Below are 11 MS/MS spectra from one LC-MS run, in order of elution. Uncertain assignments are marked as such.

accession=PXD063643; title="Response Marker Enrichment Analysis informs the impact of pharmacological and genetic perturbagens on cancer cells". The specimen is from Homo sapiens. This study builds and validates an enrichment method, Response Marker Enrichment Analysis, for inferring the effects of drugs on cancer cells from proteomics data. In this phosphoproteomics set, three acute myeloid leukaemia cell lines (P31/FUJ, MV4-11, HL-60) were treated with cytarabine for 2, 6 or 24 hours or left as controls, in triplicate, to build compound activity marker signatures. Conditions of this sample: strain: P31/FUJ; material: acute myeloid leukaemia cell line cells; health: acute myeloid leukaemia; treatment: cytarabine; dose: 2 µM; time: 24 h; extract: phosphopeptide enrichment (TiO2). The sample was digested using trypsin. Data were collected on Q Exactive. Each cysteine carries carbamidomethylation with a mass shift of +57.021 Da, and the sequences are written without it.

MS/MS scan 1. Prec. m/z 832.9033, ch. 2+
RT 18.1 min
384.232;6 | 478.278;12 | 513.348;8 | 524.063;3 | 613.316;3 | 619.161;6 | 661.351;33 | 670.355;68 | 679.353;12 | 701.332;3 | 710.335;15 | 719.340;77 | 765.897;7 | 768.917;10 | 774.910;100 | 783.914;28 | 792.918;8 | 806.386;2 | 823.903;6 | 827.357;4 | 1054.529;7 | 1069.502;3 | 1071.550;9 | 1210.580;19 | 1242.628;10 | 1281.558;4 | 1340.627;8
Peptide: unassigned

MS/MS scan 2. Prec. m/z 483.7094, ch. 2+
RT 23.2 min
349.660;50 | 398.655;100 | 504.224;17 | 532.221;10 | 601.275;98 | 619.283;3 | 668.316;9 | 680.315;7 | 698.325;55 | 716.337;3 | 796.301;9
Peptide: GLPPS[Phospho]MER
Confidence in the match: highly likely, 95%
Precursor mass error: +0.1 ppm
Assigned peaks:
349.660;50 = unassigned | 398.655;100 = y6++ | 504.224;17 = y4-H3PO4+ | 532.221;10 = b5+ | 601.275;98 = y5-H3PO4+ | 619.283;3 = unassigned | 668.316;9 = unassigned | 680.315;7 = unassigned | 698.325;55 = y6-H3PO4+ | 716.337;3 = unassigned | 796.301;9 = y6+

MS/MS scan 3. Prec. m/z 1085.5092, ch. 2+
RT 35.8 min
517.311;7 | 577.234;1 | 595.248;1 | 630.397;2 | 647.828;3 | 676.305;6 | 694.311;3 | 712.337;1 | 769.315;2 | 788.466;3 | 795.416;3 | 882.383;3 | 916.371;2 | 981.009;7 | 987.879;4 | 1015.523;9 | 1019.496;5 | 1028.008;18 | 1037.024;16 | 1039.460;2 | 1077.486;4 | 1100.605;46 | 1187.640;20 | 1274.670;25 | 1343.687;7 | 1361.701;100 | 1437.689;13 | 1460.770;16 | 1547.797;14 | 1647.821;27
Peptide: no confident match

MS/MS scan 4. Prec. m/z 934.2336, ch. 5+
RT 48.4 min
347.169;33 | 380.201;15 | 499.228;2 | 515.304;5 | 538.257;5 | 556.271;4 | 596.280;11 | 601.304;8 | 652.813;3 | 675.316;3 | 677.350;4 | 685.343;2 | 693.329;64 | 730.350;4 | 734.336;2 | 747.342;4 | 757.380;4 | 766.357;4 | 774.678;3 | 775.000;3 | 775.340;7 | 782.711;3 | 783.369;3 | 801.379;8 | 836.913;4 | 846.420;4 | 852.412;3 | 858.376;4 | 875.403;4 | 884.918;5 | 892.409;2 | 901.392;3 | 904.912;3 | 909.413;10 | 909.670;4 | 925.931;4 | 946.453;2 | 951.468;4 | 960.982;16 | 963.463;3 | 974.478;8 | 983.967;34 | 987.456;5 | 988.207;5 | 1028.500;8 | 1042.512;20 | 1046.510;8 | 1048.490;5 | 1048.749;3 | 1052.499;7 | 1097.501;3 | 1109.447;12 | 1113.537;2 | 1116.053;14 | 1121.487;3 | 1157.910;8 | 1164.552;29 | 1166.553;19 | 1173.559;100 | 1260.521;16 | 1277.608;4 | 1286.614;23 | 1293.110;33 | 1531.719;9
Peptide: no confident match

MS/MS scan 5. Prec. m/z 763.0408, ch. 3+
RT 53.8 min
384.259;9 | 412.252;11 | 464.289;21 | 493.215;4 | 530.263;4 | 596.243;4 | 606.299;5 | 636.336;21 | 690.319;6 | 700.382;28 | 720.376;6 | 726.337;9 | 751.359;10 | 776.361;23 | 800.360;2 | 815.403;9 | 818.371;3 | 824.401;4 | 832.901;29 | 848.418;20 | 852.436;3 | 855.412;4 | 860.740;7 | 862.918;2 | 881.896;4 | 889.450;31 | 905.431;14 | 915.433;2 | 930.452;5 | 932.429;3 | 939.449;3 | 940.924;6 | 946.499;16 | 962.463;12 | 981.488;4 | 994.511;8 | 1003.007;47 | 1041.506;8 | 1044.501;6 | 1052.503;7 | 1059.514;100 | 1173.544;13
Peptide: no reliable match

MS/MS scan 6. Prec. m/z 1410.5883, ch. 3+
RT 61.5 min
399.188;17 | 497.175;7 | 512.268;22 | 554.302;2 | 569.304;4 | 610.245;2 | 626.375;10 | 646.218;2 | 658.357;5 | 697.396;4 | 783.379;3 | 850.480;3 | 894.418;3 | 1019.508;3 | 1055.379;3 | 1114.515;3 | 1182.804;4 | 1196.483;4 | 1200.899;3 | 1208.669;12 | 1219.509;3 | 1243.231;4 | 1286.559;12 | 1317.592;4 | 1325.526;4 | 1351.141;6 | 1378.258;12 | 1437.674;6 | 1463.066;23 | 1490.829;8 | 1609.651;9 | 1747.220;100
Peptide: not identified

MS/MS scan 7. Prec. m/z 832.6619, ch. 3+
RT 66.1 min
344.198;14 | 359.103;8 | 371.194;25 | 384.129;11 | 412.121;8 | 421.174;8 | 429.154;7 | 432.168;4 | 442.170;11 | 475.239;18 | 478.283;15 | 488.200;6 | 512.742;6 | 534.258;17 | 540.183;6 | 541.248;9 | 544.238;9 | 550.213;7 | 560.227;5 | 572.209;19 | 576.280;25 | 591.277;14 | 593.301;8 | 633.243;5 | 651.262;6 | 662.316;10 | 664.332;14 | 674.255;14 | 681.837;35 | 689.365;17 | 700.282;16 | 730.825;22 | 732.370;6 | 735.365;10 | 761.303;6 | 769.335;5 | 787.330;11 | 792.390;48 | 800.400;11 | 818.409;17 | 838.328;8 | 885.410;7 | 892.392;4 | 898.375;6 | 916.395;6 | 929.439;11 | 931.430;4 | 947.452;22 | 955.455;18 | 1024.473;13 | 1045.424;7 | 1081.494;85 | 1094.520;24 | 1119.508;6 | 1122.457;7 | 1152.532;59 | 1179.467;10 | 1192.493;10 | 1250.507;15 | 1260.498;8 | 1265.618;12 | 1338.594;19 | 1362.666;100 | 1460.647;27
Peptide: unassigned

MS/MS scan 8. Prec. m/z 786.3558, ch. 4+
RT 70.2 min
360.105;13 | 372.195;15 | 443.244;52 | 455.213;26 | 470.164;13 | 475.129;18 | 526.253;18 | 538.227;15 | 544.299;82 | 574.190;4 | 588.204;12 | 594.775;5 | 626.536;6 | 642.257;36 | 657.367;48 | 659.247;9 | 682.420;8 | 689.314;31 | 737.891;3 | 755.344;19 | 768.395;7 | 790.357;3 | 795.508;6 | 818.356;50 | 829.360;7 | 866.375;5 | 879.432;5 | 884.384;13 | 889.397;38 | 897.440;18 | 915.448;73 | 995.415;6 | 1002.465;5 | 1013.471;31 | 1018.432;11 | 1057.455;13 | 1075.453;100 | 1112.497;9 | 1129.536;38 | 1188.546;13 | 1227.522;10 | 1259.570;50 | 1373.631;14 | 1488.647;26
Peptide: AIPELDAYEAEGLALDDEDVEELTAS[Phospho]QR
Confidence in the match: more likely than not, 80%
Other contenders: AIPELDAYEAEGLALDDEDVEELT[Phospho]ASQR, less likely, 10%
Assigned peaks (first sequence):
360.105;13 = int DDE | 372.195;15 = y3-H3PO4+ | 443.244;52 = unassigned | 455.213;26 = int PELD | 470.164;13 = unassigned | 475.129;18 = int DDED | 526.253;18 = unassigned | 538.227;15 = unassigned | 544.299;82 = unassigned | 574.190;4 = unassigned | 588.204;12 = unassigned | 594.775;5 = unassigned | 626.536;6 = unassigned | 642.257;36 = y5+ | 657.367;48 = y6-H3PO4+ | 659.247;9 = unassigned | 682.420;8 = unassigned | 689.314;31 = int PELDAY | 737.891;3 = unassigned | 755.344;19 = y6+ | 768.395;7 = unassigned | 790.357;3 = unassigned | 795.508;6 = unassigned | 818.356;50 = unassigned | 829.360;7 = unassigned | 866.375;5 = y7-H2O+ | 879.432;5 = unassigned | 884.384;13 = y7+ | 889.397;38 = unassigned | 897.440;18 = unassigned | 915.448;73 = y8-H3PO4+ | 995.415;6 = y8-H2O+ | 1002.465;5 = b9+ | 1013.471;31 = unassigned | 1018.432;11 = unassigned | 1057.455;13 = unassigned | 1075.453;100 = unassigned | 1112.497;9 = y9+ | 1129.536;38 = y10-H3PO4+ | 1188.546;13 = unassigned | 1227.522;10 = y10+ | 1259.570;50 = b12+ | 1373.631;14 = y12-H3PO4+ | 1488.647;26 = y13-H3PO4+

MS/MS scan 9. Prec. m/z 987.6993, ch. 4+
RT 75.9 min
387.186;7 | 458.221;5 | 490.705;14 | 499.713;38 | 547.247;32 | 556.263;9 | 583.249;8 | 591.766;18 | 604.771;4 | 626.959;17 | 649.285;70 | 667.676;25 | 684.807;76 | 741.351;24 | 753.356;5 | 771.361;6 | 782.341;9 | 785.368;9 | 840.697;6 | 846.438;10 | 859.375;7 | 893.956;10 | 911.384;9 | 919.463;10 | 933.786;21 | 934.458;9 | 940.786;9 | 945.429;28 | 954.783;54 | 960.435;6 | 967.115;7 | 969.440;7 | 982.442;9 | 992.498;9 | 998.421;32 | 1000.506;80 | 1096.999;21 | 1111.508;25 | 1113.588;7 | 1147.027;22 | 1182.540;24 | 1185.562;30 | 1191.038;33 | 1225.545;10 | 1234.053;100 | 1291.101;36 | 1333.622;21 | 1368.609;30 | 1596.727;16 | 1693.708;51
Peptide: KHSDNEAESIADALSSTSNILASEFFEEEKQES[Phospho]PK
Confidence in the match: highly likely, 90%
Precursor mass error: +1.2 ppm
Assigned peaks:
387.186;7 = int EEK | 458.221;5 = unassigned | 490.705;14 = b9-H2O++ | 499.713;38 = b9++ | 547.247;32 = b10-H2O++ | 556.263;9 = b10++ | 583.249;8 = unassigned | 591.766;18 = b11++ | 604.771;4 = unassigned | 626.959;17 = unassigned | 649.285;70 = b12++ | 667.676;25 = unassigned | 684.807;76 = b13++ | 741.351;24 = b14++ | 753.356;5 = unassigned | 771.361;6 = unassigned | 782.341;9 = b7+ | 785.368;9 = unassigned | 840.697;6 = unassigned | 846.438;10 = unassigned | 859.375;7 = unassigned | 893.956;10 = unassigned | 911.384;9 = b8+ | 919.463;10 = unassigned | 933.786;21 = unassigned | 934.458;9 = unassigned | 940.786;9 = unassigned | 945.429;28 = unassigned | 954.783;54 = unassigned | 960.435;6 = unassigned | 967.115;7 = unassigned | 969.440;7 = unassigned | 982.442;9 = unassigned | 992.498;9 = unassigned | 998.421;32 = b9+ | 1000.506;80 = unassigned | 1096.999;21 = unassigned | 1111.508;25 = b10+ | 1113.588;7 = unassigned | 1147.027;22 = y19++ | 1182.540;24 = b11+ | 1185.562;30 = unassigned | 1191.038;33 = unassigned | 1225.545;10 = y21-NH3++ | 1234.053;100 = y21++ | 1291.101;36 = unassigned | 1333.622;21 = unassigned | 1368.609;30 = b13+ | 1596.727;16 = unassigned | 1693.708;51 = y13+

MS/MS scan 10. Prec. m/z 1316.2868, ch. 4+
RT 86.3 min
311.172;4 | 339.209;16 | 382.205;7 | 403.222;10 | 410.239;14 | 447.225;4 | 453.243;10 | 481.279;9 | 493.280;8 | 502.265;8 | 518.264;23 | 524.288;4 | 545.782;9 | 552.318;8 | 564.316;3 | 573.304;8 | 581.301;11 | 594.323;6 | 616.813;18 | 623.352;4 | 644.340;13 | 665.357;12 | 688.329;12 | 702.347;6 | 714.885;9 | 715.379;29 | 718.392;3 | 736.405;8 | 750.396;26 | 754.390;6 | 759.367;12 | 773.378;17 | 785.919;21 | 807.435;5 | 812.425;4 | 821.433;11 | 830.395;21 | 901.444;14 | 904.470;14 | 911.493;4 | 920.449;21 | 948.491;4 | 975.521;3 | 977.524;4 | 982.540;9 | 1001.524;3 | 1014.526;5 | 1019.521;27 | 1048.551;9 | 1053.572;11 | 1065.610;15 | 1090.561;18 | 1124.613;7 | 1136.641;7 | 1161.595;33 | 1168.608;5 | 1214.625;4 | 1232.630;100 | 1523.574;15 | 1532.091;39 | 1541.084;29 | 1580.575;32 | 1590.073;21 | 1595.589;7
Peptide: no reliable match

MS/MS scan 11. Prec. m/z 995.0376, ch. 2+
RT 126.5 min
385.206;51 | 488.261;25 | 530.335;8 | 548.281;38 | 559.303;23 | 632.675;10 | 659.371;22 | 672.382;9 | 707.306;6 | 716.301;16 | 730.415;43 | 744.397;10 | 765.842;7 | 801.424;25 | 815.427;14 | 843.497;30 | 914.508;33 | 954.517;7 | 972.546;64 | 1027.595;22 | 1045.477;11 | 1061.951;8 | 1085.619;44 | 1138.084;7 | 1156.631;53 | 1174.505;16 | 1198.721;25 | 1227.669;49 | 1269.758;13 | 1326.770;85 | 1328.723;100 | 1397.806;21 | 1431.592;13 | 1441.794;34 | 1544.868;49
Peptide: no peptide assigned